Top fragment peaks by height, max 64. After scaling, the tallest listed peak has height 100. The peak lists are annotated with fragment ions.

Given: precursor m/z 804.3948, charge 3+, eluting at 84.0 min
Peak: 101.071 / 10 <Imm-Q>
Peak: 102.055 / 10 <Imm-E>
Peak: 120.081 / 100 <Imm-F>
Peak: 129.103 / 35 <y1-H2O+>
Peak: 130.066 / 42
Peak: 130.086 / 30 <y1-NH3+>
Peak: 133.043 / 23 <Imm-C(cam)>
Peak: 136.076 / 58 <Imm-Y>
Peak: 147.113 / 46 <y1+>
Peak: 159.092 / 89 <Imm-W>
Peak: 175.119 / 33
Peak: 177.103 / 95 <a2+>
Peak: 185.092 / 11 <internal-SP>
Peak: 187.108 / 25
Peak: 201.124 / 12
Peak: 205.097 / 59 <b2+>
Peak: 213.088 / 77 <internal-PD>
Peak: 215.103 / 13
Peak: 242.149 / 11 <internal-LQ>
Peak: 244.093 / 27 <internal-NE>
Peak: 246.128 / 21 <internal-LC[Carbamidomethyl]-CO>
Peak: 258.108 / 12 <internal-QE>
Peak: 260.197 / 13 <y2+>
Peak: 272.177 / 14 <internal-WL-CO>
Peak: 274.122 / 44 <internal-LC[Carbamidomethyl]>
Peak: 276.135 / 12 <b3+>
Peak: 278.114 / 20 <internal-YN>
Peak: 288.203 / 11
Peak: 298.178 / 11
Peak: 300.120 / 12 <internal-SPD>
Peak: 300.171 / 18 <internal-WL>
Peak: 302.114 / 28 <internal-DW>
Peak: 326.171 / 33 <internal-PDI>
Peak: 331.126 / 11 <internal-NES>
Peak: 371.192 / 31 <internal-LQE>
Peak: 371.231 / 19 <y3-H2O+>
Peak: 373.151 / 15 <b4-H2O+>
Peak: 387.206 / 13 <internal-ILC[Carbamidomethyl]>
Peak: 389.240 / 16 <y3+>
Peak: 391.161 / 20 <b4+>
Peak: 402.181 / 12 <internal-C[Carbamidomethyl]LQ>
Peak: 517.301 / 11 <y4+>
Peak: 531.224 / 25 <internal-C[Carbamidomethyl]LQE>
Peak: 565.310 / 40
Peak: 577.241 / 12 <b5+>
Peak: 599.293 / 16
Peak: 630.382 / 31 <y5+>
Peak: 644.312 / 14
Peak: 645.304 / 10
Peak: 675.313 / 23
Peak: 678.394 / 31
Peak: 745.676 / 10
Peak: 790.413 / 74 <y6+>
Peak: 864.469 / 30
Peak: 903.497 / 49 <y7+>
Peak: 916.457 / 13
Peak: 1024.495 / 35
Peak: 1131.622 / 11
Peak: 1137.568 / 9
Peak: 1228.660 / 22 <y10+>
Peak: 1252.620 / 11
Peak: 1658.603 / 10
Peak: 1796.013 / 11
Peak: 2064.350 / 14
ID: GFADWLYNESPDILC[Carbamidomethyl]LQEIK
Estimated confidence: 99%
PTMs: carbamidomethylation on C15; Elemental formula: C110H163N25O34S; Error: +4.6 ppm; Explained intensity: 74%; Bonds covered: 12 of 19; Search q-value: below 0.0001; Protein match: Exodeoxyribonuclease (exoA, A0A0B7GZ74); Location: 19-38; Order not shown by the fragments: G1-F2, L6-S10, P11-I13

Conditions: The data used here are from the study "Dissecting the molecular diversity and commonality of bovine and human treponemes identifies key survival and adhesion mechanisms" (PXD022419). Conditions of this sample: material: cell pellet. Proteolytic enzyme: trypsin. Source instrument: Q Exactive.